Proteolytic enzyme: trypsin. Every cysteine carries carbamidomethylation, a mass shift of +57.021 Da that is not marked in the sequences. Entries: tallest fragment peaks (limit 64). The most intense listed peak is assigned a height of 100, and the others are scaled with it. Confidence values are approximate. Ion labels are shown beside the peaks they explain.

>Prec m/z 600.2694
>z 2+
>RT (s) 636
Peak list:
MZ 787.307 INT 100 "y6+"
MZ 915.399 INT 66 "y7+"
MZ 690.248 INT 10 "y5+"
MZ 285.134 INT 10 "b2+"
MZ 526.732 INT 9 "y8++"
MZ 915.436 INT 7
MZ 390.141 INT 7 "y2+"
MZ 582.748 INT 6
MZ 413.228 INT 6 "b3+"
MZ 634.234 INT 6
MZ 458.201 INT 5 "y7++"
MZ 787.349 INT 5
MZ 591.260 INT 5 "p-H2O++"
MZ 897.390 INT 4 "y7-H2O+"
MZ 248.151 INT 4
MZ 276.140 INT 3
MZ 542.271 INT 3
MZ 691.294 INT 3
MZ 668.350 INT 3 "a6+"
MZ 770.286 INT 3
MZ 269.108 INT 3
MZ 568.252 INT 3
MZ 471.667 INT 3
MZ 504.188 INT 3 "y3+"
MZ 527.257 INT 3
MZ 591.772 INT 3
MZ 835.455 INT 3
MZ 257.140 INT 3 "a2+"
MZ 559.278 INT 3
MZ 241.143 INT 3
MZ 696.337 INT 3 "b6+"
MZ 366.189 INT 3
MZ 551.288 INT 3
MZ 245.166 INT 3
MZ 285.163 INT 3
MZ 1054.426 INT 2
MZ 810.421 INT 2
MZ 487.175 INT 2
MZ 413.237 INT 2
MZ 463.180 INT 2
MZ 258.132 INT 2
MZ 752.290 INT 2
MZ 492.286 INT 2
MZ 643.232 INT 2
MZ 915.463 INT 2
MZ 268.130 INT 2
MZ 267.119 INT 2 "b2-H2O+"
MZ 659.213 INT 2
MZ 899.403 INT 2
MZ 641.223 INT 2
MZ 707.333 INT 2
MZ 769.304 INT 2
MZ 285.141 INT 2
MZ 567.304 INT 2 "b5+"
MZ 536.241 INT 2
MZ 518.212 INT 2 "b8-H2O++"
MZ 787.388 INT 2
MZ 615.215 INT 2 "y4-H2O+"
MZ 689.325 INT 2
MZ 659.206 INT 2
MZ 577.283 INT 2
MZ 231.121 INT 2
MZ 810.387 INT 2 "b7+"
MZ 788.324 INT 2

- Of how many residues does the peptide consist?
  It has 9 residues.

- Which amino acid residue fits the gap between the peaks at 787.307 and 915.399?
  The gap amounts to 128.092; the matching residue is lysine (K) at residue mass 128.095.

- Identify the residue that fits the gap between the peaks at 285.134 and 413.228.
  For a gap of 128.094, the match is lysine (K), with residue mass 128.095.

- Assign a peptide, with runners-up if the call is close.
  FHKPGENY[+79.9663]K [almost certain]